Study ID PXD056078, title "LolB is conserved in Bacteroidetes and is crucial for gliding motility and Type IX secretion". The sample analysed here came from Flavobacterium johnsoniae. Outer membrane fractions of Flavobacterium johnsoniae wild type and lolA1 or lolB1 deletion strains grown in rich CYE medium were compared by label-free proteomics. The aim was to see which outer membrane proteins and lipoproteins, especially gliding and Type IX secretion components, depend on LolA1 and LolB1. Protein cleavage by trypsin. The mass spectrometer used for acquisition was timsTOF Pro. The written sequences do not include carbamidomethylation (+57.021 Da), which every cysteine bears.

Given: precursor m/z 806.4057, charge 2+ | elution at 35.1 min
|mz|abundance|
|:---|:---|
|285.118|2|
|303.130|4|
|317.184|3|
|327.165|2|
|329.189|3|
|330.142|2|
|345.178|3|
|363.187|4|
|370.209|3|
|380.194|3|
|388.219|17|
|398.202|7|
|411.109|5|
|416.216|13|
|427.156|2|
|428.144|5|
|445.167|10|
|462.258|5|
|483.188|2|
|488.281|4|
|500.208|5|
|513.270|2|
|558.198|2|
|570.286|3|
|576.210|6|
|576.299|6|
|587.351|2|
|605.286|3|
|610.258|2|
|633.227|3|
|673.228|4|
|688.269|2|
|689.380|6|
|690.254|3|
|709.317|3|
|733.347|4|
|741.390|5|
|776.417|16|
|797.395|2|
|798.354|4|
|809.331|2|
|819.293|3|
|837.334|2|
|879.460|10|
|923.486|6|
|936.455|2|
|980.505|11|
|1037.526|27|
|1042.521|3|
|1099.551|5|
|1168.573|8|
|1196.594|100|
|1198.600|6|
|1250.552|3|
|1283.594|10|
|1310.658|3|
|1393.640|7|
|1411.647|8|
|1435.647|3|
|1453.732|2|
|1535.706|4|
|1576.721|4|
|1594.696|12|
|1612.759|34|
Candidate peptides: {"ASSGLPGYYEVNLNK": "99%"}
Modifications: none
Precursor error: +1.7 ppm
Bonds covered: 8 of 14
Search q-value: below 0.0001
Source protein: GspD-like type II secretion system secretin protein (Fjoh_0618, A5FMB4)
Residues: 231-245
Taxon: Flavobacterium johnsoniae
Neutral mass: 1610.797 Da
Order not shown by the fragments: A1-S2, S3-G4, Y9-E10, N12-K15
Assigned peaks: 1196.594 = y10, 388.219 = a5, 416.216 = b5, 879.460 = y7, 398.202 = b5-H2O, 1099.551 = y9, 733.347 = b8, 303.130 = b4, 488.281 = y4, 709.317 = internal PGYYEV, 570.286 = b7, 1042.521 = y8, 345.178 = internal SSGL, 285.118 = b4-H2O, 587.351 = y5, 513.270 = b6, 1453.732 = y13, 797.395 = prec-H2O^2+
Apparently also in the isolation window: SNQDMGGFSLNVDTK, charge 2, m/z 806.87; its peaks: 330.142 = b3, 363.187 = y3, 445.167 = b4, 462.258 = y4, 576.210 = b5, 576.299 = y5, 633.227 = b6, 689.380 = y6, 690.254 = b7, 776.417 = y7, 923.486 = y8, 980.505 = y9, 1037.526 = y10, 1168.573 = y11, 1250.552 = b12, 1283.594 = y12, 1411.647 = y13